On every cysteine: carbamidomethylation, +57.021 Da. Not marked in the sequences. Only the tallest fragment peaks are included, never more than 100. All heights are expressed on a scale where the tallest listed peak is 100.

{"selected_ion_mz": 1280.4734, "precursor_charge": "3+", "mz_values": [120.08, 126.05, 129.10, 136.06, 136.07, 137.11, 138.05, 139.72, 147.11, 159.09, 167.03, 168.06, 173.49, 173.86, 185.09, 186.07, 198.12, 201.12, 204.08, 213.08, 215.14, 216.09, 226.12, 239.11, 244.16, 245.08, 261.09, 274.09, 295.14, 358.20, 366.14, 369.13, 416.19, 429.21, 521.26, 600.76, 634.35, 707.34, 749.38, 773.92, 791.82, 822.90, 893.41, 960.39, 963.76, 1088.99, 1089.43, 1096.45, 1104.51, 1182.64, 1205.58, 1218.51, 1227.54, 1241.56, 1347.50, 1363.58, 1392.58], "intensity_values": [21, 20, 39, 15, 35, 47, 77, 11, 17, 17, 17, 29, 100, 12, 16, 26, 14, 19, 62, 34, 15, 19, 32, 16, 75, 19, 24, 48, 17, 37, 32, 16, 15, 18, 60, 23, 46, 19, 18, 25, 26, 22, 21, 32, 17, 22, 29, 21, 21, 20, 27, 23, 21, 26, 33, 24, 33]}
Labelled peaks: none made
Assignment: no reliable match
Neutral mass: 3838.398 Da

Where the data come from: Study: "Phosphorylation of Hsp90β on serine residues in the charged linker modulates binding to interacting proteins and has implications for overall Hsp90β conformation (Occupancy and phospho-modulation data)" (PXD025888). The sample was taken from Homo sapiens. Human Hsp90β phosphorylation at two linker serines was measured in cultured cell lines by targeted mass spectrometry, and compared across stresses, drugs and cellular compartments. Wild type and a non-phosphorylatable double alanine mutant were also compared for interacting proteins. For these measurements the instrument was Orbitrap Fusion.